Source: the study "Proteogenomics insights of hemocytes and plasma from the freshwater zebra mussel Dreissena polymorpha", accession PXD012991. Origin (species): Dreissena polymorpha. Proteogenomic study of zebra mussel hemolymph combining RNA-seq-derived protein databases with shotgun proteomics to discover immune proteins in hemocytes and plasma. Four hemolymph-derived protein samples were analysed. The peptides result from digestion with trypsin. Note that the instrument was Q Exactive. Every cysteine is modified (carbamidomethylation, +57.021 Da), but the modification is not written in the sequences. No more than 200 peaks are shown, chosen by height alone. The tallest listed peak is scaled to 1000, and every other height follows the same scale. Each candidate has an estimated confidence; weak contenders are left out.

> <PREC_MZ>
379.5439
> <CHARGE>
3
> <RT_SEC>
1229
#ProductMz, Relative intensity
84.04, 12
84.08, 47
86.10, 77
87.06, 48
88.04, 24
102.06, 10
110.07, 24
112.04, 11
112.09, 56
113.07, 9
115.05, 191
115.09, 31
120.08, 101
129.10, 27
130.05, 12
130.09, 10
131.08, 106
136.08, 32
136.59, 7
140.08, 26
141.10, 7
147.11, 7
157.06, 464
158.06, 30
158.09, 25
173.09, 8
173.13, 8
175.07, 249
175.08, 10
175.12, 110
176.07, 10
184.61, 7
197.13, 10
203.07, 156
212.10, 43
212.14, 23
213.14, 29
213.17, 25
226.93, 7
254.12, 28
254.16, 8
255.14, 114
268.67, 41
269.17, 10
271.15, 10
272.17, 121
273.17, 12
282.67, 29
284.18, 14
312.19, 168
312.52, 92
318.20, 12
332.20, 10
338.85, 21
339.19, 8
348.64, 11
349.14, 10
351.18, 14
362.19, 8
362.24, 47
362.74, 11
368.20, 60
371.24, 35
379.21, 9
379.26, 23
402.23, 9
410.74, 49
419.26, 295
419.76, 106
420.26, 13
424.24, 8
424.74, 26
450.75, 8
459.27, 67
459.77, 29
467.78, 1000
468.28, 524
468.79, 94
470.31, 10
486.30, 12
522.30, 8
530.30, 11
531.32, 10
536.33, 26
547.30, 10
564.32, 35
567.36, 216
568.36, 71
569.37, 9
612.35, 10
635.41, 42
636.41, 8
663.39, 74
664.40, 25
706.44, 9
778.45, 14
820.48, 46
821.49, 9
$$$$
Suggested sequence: SDPNRPVVPR
Chance of being right: 0.99
Next best: none
Mods: none
Chemical formula: C48H81N17O15
Explained intensity: 70%
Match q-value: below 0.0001
Observed mass: 1135.610 Da
Explained peaks:
  175.12 y1
  272.17 y2
  136.59 y2^2
  371.24 y3
  470.31 y4
  567.36 y5
  284.18 y5^2
  362.24 y6^2
  419.26 y7^2
  467.78 y8^2
  312.19 y8^3
  203.07 b2
  158.09 y1-17
  255.14 y2-17
  706.44 y6-17
  820.48 y7-17
  410.74 y7-17^2
  459.27 y8-17^2
  175.07 a2
  197.13 int PV
  212.10 int PN
  271.15 int NR
  368.20 int PNR
  564.32 int PNRPV
  663.39 int PNRPVV
  87.06 N immonium
  88.04 D immonium
  112.09 R-17 immonium
  176.07 a2 13C
  273.17 y2 13C
  312.52 y8^3 13C
  362.74 y6^2 13C
  419.76 y7^2 13C
  420.26 y7^2 13C2
  459.77 y8-17^2 13C
  468.28 y8^2 13C
  468.79 y8^2 13C2
  568.36 y5 13C
  569.37 y5 13C2
  664.40 int PNRPVV 13C
  821.49 y7-17 13C